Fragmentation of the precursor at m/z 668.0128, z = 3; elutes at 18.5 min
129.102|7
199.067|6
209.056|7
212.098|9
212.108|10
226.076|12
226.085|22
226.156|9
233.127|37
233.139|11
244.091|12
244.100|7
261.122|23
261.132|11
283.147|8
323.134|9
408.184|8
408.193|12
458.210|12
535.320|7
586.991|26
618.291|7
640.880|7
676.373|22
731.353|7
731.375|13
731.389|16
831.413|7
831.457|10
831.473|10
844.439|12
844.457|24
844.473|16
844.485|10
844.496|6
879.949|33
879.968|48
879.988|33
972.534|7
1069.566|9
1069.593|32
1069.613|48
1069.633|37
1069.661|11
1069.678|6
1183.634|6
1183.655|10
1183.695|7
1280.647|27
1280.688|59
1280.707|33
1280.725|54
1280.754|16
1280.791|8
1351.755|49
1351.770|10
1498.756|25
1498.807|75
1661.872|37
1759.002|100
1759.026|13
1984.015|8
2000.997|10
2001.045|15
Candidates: {"ENPYFAPNPKIIRQEEG": "99%"}
Mods: none | Formula: C90H136N24O28 | Precursor error: +10.5 ppm | Share of listed intensity explained: 36% | Backbone bonds with an ion: 11 of 16 | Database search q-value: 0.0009 | Protein's organism: Homo sapiens
Identified fragments: 226.085 -> b2-H2O, 244.091 -> b2, 323.134 -> b3-H2O, 408.193 -> internal PYF, 535.320 -> y9++, 618.291 -> y5, 676.373 -> y12++, 731.375 -> y6, 831.457 -> y14++, 844.457 -> y7, 879.968 -> y15++, 972.534 -> y8, 1069.593 -> y9, 1183.634 -> y10, 1280.688 -> y11, 1351.755 -> y12, 1498.807 -> y13, 1661.872 -> y14

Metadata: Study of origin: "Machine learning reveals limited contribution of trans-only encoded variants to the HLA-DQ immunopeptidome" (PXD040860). Sample organism: Homo sapiens. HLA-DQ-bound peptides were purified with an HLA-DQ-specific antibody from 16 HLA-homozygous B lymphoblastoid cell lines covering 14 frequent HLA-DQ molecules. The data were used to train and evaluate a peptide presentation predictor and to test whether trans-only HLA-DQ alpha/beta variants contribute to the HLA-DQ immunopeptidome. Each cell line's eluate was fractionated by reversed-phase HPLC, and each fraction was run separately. The peptides under study were measured in the absence of a protease digestion step. Instrument for these spectra: TripleTOF 5600.